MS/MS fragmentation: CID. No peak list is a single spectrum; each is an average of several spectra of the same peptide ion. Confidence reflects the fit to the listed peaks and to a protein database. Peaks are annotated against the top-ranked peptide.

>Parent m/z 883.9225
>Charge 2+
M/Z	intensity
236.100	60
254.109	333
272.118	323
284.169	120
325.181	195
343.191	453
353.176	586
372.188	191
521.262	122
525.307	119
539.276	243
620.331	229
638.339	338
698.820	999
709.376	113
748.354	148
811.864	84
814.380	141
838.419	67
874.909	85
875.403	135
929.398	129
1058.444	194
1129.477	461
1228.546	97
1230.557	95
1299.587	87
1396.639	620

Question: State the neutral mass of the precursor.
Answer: M = (m/z − 1.00728) × 2 = 1765.830 Da.

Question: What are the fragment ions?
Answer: 284.169 -> y2 +HK, 525.307 -> y4 +QL, 814.380 -> y6 +C[Carbamidomethyl]E, 929.398 -> y7 +D, 1058.444 -> y8 +E, 1129.477 -> y9 +A, 1228.546 -> y10 +V, 1299.587 -> y11 +A, 1396.639 -> y12 +P, 698.820 -> y12 2+, 748.354 -> y13 2+ +V, 272.118 -> b3 +PSS, 539.276 -> b6 +VPA, 638.339 -> b7 +V, 709.376 -> b8 +A, 838.419 -> b9 +E, 254.109 -> b3-H2O, 353.176 -> b4-H2O, 521.262 -> b6-H2O, 620.331 -> b7-H2O, 874.909 -> parent-H2O 2+, 875.403 -> parent-NH3 2+

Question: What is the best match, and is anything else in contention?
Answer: PSSVPAVAEDC[Carbamidomethyl]EQLHK
How sure: confident